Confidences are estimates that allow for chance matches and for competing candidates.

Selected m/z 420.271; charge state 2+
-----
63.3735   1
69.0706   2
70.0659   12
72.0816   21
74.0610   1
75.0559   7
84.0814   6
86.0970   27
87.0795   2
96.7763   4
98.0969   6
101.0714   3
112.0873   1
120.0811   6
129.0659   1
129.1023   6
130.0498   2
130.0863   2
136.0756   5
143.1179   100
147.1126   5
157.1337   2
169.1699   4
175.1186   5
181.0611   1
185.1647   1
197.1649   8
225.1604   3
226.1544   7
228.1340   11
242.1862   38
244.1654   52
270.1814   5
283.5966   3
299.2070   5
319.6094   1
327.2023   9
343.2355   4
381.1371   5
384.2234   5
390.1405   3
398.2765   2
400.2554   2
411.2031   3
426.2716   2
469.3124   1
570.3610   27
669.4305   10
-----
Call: (cam)-IVGGIVPK 90%
Molecular formula: C39H70N10O10
Monoisotopic mass: 838.5276 Da
Matched intensity: 80%
Cleavages seen: 7 of 7
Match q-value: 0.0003
Residues the ladder does not order: none
Peak labels:
70.0659 imm. P
72.0816 imm. V
84.0814 imm. K-NH3
86.0970 imm. L/I
129.1023 y1-H2O
130.0863 y1-NH3
143.1179 a1
147.1126 y1
226.1544 y2-H2O
228.1340 internal GGI
242.1862 a2
244.1654 y2
270.1814 b2
299.2070 a3
327.2023 b3
343.2355 y3
384.2234 b4
570.3610 y6
669.4305 y7

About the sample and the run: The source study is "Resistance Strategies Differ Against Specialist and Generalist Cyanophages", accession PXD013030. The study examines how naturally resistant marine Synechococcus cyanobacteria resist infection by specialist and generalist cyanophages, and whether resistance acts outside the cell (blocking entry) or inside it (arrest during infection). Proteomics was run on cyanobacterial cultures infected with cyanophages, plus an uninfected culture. Sample details: organism: Synechococcus; treatment: cyanophage infection. Protein digestion was performed with trypsin. How were the spectra acquired? On Q Exactive, using HCD.